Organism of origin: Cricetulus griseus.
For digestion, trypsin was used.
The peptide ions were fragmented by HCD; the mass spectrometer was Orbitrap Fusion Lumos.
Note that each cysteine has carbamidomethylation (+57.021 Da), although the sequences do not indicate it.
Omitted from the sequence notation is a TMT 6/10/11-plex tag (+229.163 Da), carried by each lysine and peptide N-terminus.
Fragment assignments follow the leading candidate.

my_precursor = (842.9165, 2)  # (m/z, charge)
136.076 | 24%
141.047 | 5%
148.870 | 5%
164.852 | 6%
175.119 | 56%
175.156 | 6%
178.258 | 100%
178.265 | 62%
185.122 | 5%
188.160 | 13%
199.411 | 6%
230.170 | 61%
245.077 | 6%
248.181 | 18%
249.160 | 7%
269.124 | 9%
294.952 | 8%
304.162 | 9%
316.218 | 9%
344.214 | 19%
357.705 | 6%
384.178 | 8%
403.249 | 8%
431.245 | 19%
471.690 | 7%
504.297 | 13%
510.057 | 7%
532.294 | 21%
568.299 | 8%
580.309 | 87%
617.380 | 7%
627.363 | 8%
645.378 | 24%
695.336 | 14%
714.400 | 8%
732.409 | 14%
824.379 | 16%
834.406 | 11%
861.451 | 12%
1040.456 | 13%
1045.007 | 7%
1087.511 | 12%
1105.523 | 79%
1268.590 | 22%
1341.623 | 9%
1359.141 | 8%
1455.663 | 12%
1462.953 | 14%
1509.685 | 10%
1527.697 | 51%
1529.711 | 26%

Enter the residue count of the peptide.
Residue count: 12.

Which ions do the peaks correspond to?
  580.31 y4
  1105.52 b8
  230.17 tag ion
  175.12 y1
  136.08 imm(Y)
  645.38 b4
  1268.59 b9
  532.29 b3
  431.25 b2
  344.21 b1
  824.38 y6
  695.34 y5
  732.41 b5
  504.30 a3
  1040.46 y8
  1087.51 b8-H2O
  861.45 b6
  834.41 prec-NH3++
  316.22 a1
  1341.62 y11
  304.16 y2
  403.25 a2
  714.40 b5-H2O
  627.36 b4-H2O
  617.38 a4
  245.08 internal ED

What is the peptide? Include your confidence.
NSTLSEEDYIER
Conf.: 99%
Alternative assignments: none found

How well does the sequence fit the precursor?
Against the calculated m/z of 842.9150, the error is +1.8 ppm.